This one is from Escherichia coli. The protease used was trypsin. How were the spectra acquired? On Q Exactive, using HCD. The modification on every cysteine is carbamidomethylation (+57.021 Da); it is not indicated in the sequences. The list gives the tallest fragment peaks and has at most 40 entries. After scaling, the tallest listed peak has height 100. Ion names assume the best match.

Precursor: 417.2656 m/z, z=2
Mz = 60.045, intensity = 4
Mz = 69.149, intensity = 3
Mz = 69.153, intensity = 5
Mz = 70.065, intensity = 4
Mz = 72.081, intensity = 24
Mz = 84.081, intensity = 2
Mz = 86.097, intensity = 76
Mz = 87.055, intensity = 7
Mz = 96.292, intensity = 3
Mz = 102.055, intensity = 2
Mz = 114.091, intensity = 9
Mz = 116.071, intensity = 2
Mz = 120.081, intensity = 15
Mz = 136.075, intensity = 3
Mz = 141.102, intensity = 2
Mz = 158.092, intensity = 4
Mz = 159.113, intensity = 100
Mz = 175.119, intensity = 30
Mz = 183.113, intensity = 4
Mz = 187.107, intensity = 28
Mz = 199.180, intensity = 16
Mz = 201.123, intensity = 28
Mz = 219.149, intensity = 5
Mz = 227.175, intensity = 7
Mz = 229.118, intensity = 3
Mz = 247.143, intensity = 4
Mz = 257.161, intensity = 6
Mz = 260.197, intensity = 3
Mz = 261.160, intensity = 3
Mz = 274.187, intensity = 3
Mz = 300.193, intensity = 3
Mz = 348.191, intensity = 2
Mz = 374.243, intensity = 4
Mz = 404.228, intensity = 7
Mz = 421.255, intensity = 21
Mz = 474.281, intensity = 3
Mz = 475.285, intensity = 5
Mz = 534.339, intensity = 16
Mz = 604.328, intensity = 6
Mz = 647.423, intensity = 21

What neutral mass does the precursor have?
Evaluating 2 × (m/z − 1.00728) gives 832.517 Da.

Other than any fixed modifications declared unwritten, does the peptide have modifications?
The answer is no.

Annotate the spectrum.
60.045 a(1) | 72.081 imm V | 86.097 imm L/I | 120.081 imm F | 158.092 y(1)-NH3 | 159.113 a(2) | 175.119 y(1) | 187.107 b(2) | 199.180 int. LI-CO | 219.149 int. FV-CO | 227.175 int. LI | 247.143 int. FV | 257.161 y(2)-NH3 | 261.160 int. IF | 274.187 y(2) | 300.193 b(3) | 374.243 int. LIF | 404.228 y(3)-NH3 | 421.255 y(3) | 534.339 y(4) | 647.423 y(5)

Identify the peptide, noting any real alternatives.
SVLIFVR
Posterior probability: 0.99

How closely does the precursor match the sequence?
Theoretical m/z = 417.2658, thus error = -0.5 ppm.

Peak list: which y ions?
y1, y2, y3, y4 and y5.